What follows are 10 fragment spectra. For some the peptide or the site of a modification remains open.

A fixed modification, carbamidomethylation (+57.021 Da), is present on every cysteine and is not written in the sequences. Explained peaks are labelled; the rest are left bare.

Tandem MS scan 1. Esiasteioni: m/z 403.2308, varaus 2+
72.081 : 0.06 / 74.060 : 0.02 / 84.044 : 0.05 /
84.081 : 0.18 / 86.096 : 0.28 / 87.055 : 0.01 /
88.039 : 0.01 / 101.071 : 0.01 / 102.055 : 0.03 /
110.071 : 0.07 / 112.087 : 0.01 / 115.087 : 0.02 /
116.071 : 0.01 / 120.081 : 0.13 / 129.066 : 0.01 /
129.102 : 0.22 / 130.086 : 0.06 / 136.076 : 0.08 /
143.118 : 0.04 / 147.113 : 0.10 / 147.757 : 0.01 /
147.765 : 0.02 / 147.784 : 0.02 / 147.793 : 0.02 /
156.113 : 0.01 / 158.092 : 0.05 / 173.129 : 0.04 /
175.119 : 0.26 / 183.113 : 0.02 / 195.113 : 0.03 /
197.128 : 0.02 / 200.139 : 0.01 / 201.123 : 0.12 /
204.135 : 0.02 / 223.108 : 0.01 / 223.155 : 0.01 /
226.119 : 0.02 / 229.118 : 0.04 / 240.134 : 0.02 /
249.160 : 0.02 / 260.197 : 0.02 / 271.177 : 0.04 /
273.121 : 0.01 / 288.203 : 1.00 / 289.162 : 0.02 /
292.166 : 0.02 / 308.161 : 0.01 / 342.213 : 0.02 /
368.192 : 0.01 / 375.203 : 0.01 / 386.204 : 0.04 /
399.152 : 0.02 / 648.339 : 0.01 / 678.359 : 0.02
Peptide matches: no peptide assigned

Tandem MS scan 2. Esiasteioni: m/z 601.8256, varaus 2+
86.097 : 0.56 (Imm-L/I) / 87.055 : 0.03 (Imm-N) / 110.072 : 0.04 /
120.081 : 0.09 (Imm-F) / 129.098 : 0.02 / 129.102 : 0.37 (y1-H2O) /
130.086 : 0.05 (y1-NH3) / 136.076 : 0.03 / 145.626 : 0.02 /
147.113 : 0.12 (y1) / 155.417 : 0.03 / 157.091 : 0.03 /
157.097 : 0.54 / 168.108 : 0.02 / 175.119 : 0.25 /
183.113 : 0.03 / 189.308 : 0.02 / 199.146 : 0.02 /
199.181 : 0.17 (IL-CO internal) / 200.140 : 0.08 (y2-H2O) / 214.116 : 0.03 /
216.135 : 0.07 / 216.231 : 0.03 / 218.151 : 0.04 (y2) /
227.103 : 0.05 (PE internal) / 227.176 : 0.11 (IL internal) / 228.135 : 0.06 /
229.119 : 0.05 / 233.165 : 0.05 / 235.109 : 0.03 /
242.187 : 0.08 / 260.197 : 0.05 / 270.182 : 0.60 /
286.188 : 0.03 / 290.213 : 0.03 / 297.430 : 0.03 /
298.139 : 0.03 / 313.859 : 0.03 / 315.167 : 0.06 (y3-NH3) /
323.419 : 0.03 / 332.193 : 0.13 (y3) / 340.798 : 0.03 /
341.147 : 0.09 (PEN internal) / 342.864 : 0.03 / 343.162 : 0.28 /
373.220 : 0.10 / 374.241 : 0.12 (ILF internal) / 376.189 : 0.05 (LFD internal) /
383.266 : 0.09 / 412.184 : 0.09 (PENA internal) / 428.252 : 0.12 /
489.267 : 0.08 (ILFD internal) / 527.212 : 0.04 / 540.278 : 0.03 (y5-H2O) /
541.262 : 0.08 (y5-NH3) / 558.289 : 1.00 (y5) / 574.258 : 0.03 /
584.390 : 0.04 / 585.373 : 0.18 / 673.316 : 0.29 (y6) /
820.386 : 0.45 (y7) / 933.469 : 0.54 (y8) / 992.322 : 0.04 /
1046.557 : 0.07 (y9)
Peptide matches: {"(+42.01)-LILFDPENAK isolated at M+1": 0.99}
Modifications: acetylation on the N-terminus; Order not fixed by the main ion series: P6-E7

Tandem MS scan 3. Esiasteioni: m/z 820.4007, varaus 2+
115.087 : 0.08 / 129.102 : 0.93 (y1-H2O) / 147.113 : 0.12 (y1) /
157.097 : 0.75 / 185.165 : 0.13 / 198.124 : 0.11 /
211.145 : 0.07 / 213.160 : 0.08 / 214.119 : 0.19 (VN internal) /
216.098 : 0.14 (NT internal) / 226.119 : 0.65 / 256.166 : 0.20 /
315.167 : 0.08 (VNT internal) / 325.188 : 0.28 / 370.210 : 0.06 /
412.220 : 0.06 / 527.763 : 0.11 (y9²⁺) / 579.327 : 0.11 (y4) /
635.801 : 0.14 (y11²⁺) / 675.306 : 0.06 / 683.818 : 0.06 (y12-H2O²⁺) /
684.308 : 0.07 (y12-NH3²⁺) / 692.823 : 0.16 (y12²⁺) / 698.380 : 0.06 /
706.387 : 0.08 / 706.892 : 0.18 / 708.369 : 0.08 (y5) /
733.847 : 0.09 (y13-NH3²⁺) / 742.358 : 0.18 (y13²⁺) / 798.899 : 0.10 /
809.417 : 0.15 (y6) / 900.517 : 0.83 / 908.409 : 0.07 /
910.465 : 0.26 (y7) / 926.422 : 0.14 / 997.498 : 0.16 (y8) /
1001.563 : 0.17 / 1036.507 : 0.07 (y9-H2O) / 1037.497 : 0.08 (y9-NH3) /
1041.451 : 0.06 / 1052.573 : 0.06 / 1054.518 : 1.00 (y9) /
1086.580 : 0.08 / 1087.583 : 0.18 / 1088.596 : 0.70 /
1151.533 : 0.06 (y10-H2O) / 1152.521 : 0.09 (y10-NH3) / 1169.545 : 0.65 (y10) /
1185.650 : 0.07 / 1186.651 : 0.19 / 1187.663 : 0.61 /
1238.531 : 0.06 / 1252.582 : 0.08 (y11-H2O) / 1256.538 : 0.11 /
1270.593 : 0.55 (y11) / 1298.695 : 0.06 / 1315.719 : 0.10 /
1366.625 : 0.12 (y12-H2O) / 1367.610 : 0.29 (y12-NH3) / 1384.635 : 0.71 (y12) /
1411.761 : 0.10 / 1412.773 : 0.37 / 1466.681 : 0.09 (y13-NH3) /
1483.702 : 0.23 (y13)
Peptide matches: {"(+42.01)-IVNTDGSTTERFEK isolated at M+1": 0.99}
Modifications: acetylation on the N-terminus; Order not fixed by the main ion series: R11-E13

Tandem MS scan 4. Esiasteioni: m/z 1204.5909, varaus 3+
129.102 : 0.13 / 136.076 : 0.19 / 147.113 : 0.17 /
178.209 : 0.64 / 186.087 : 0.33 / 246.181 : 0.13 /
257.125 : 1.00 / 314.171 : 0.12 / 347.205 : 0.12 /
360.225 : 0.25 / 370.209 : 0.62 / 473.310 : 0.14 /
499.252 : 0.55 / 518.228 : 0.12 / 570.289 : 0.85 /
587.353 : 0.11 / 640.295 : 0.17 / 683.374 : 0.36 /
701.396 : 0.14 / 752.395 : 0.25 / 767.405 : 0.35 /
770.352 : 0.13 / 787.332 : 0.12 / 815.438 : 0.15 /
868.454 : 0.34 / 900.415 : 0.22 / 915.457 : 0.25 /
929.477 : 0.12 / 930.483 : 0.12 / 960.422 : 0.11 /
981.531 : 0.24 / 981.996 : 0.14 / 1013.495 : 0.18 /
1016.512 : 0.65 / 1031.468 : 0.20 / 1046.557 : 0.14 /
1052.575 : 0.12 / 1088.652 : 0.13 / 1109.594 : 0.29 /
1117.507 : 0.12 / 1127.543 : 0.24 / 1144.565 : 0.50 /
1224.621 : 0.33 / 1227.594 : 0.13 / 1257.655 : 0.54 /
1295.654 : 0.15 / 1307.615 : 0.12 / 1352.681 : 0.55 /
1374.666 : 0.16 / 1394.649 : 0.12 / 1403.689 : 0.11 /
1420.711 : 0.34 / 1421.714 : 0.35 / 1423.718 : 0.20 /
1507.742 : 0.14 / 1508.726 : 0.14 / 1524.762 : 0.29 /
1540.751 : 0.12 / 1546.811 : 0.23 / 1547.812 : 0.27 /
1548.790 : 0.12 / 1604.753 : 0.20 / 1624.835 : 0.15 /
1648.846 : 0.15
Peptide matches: unidentified

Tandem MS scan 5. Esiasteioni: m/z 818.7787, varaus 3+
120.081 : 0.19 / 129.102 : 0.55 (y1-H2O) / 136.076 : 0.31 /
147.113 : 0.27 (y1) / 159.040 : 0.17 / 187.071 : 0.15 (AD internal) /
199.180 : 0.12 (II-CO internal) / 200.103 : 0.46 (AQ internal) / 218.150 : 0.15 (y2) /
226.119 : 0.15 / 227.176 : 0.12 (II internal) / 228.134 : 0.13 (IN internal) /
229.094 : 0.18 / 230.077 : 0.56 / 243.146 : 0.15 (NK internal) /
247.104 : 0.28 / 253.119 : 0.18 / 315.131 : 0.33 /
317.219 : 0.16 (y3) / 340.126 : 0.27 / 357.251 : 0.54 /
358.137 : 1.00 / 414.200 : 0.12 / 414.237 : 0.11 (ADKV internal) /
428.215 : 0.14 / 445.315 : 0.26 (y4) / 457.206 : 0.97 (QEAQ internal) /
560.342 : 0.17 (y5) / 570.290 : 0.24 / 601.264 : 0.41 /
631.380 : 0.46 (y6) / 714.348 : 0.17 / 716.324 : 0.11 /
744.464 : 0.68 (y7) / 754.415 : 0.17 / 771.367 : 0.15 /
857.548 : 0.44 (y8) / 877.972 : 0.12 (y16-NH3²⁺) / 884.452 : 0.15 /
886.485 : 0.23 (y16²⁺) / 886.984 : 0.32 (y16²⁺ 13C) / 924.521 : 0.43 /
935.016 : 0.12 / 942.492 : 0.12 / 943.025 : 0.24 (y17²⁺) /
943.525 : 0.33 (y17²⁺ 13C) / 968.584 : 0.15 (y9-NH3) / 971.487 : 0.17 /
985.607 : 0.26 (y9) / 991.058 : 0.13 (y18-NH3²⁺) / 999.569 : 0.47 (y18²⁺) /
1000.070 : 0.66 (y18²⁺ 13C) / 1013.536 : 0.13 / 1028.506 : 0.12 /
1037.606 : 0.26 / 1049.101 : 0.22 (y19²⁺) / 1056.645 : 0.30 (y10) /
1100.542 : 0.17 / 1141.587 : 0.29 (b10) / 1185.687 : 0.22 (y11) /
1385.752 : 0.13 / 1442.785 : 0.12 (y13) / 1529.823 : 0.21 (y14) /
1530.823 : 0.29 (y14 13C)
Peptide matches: {"(+42.01)-DAQ(+0.98)VIINKSEQEAQLLADKVAK": 0.90}
Modifications: acetylation on the N-terminus and deamidation on Q3; Mass error: +5.3 ppm; Order not fixed by the main ion series: D1-Q3, N7-K8

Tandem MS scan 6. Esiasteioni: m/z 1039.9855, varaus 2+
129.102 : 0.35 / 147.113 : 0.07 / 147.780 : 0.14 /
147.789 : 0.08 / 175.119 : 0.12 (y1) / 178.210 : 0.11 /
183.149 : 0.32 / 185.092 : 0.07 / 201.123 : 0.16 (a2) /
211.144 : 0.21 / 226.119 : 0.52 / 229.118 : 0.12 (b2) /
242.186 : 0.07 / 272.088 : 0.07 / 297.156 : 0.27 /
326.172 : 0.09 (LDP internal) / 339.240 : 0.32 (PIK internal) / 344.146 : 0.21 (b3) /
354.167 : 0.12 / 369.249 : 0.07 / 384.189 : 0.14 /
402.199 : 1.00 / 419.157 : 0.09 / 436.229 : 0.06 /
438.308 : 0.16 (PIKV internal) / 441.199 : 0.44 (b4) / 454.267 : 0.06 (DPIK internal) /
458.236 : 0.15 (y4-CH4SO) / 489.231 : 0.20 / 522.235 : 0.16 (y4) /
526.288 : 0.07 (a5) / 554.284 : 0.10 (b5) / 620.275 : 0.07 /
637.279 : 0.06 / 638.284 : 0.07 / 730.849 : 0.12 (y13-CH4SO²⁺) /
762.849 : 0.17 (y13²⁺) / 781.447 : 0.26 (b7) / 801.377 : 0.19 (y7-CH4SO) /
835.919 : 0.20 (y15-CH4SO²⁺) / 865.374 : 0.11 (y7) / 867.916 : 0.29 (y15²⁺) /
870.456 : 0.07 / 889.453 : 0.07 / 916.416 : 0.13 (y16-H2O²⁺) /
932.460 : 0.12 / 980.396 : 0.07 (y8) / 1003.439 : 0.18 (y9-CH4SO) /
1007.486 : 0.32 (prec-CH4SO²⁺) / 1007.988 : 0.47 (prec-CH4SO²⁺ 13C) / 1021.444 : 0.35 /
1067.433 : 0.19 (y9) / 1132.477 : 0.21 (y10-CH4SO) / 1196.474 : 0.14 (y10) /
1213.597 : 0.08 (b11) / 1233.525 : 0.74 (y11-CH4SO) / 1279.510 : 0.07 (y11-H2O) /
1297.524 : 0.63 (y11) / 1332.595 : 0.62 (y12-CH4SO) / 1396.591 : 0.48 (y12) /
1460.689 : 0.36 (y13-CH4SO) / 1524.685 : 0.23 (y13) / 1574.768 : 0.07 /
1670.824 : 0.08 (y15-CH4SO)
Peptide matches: {"DLDPIKVTESDVEDEM(+15.99)AR isolated at M+1": 0.99}
Modifications: oxidation on M16; Order not fixed by the main ion series: D1-L2, V12-D14, E15-A17

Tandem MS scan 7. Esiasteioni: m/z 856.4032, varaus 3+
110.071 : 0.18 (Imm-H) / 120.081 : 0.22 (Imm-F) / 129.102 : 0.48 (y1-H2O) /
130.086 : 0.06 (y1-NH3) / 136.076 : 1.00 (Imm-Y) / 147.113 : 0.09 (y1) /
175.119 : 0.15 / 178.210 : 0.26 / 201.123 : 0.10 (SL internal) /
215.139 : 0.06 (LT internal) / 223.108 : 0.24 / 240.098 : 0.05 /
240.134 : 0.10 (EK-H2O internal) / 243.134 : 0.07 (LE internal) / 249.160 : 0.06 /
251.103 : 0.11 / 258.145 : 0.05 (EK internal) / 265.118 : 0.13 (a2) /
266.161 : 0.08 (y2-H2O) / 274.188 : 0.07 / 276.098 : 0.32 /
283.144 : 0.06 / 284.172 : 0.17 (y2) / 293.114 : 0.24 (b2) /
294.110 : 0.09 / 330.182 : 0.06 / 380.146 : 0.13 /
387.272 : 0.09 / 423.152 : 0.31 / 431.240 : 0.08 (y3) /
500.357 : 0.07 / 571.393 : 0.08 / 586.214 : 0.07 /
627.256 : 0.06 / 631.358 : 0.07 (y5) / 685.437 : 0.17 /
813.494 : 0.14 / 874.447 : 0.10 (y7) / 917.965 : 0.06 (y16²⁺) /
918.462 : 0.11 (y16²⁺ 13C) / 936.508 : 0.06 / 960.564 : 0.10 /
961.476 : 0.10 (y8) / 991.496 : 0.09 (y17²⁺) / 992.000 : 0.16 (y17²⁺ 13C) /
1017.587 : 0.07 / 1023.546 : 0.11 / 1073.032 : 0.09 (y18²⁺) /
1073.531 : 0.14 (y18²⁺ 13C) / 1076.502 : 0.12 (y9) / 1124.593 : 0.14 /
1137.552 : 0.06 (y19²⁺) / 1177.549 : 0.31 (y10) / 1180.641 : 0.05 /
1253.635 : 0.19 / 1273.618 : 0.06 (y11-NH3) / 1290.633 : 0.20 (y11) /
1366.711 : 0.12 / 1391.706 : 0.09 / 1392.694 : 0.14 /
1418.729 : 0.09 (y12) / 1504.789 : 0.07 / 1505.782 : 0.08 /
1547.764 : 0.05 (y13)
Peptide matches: {"(+42.01)-SYEYFSSLEKLTDSNESLFHK isolated at M+1": 0.99}
Modifications: acetylation on the N-terminus; Order not fixed by the main ion series: S1-Y2, S6-L8, N15-E16, S17-L18

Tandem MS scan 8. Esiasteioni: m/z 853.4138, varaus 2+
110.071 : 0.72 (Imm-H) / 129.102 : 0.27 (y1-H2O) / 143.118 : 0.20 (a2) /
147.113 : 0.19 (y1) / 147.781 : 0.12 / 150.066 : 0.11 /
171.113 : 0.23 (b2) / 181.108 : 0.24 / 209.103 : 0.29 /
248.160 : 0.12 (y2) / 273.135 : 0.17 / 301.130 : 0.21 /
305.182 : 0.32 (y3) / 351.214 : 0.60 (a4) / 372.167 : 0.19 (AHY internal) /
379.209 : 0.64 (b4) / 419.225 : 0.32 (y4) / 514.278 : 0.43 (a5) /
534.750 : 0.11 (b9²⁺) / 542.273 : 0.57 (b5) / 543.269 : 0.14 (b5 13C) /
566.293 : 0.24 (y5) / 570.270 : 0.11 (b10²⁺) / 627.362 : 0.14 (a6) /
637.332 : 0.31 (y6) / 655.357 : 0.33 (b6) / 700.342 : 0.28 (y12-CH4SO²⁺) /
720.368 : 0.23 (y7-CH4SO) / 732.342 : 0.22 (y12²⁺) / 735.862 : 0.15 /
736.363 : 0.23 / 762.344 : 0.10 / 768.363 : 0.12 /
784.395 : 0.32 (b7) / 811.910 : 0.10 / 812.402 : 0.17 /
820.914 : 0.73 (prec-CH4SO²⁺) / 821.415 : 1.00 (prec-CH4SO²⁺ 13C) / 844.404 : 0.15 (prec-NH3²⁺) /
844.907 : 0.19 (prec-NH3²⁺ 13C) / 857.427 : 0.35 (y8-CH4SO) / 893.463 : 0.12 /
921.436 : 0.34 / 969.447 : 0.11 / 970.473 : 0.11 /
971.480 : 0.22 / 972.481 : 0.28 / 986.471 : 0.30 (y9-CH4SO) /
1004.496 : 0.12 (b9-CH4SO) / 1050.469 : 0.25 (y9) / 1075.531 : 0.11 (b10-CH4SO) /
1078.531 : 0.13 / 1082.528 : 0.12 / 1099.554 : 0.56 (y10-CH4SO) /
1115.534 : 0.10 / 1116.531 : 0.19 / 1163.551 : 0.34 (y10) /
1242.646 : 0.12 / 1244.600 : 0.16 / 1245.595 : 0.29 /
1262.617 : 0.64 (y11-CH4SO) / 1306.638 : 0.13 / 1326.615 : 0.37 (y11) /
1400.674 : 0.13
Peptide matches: {"GIAHYLEHM(+15.99)AFNGTK isolated at M+1": 0.99}
Modifications: oxidation on M9; Order not fixed by the main ion series: G1-I2, H8-M9

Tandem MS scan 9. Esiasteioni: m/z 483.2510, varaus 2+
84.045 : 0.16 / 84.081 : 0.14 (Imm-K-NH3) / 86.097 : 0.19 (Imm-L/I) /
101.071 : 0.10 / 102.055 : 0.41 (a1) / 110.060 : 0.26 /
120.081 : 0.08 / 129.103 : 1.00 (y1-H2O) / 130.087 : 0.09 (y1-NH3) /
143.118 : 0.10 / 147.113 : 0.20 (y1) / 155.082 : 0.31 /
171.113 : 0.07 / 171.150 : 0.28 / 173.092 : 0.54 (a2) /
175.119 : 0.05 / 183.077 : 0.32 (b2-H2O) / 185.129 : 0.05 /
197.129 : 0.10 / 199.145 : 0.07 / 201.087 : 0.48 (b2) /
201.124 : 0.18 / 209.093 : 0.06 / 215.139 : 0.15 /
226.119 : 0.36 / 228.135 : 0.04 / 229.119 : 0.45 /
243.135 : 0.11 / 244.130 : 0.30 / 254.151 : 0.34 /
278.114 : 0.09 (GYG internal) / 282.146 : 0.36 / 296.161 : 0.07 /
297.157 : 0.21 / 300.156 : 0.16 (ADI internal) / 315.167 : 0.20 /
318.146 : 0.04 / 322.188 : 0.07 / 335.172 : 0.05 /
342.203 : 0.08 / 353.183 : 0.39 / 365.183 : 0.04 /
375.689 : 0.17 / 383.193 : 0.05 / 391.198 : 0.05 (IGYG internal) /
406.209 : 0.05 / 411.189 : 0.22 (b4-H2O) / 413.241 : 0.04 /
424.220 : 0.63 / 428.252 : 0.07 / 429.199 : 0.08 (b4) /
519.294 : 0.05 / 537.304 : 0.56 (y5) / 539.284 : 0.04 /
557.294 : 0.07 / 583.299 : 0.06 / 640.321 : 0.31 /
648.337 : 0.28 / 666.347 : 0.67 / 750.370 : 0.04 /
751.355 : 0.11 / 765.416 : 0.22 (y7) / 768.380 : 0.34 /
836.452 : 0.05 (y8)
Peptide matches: {"(+42.01)-SADIGYGIK": 0.99}
Modifications: acetylation on the N-terminus; Mass error: +0.9 ppm; Order not fixed by the main ion series: D3-I4, G5-I8

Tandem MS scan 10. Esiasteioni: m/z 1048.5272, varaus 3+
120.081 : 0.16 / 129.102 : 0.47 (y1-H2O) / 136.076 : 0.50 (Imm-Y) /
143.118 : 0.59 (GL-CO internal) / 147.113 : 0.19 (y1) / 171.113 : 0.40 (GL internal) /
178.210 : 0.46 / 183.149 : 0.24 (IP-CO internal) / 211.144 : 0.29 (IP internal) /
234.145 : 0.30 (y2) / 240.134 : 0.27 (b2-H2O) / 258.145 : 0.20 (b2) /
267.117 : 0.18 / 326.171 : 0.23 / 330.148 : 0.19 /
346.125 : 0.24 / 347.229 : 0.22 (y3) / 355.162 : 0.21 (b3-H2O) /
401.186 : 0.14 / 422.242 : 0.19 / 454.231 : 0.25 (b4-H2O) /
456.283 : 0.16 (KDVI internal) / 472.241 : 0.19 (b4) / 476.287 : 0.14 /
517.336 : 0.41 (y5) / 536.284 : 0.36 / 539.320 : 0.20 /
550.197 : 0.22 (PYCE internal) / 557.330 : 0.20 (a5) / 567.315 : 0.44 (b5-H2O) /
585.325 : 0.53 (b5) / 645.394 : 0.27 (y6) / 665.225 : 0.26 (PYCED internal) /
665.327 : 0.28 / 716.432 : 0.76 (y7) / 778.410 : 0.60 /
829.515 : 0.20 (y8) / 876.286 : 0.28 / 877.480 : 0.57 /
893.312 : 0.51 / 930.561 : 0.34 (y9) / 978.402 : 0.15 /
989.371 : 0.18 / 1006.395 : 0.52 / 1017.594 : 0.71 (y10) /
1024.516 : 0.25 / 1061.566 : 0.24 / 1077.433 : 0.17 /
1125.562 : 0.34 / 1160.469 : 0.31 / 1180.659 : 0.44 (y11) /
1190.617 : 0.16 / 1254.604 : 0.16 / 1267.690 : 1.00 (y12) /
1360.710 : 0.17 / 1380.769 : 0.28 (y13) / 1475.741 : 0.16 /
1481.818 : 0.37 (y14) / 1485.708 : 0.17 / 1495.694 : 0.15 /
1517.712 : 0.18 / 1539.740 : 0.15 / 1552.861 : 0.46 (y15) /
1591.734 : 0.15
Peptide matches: {"EKDVIPYCEDNNIATISYSTIAQGLLSK isolated at M+1": 0.95}
Modifications: only the fixed ones; Order not fixed by the main ion series: E1-K2, D3-V4, P6-I13, G24-L25

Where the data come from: The sample was obtained from Borreliella burgdorferi. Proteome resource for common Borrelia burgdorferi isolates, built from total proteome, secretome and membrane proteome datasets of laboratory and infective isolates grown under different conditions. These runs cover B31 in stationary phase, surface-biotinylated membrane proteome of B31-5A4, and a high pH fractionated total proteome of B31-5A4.